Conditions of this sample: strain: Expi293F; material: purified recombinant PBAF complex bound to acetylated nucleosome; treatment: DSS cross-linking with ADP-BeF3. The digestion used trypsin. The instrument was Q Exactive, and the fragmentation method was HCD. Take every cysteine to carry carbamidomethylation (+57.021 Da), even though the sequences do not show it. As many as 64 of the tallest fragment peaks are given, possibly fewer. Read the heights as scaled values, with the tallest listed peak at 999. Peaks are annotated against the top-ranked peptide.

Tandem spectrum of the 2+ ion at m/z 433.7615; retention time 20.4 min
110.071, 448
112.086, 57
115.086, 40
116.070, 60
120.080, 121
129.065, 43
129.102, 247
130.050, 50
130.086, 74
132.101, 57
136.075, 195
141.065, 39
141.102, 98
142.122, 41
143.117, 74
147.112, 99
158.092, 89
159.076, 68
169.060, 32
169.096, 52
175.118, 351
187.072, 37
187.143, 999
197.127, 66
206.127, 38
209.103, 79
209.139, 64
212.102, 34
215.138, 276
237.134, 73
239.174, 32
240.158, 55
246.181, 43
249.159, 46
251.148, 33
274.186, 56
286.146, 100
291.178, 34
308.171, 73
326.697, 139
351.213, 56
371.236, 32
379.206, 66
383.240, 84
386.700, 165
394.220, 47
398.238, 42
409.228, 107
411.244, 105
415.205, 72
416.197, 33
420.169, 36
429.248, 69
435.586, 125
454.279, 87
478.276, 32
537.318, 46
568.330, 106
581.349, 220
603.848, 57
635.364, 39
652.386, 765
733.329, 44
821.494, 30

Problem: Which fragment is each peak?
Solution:
y1: 175.118
y2: 274.186
y3: 411.244
y5: 581.349
y5^2+: 291.178
y6: 652.386
y6^2+: 326.697
y7^2+: 383.240
b2: 215.138
y1-17: 158.092
y3-17: 394.220
y6-17: 635.364
b2-18: 197.127
a2: 187.143
internal AG: 129.065
internal HV-28: 209.139
internal HV: 237.134
internal LH: 251.148
internal GLH: 308.171
internal AGLH: 379.206
immonium H: 110.071
immonium R-17: 112.086

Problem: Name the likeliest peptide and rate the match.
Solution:
  TLAGLHVR - 0.99

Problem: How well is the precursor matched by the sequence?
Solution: Calc. m/z 433.7640, error -5.7 ppm.

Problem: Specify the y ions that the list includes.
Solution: y1, y2, y3, y5, y6 and y7.

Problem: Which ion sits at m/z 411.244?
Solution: At m/z 411.244 the ion is y3, which denotes the last 3 residues (HVR), charge 1+.

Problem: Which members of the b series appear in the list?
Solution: b2.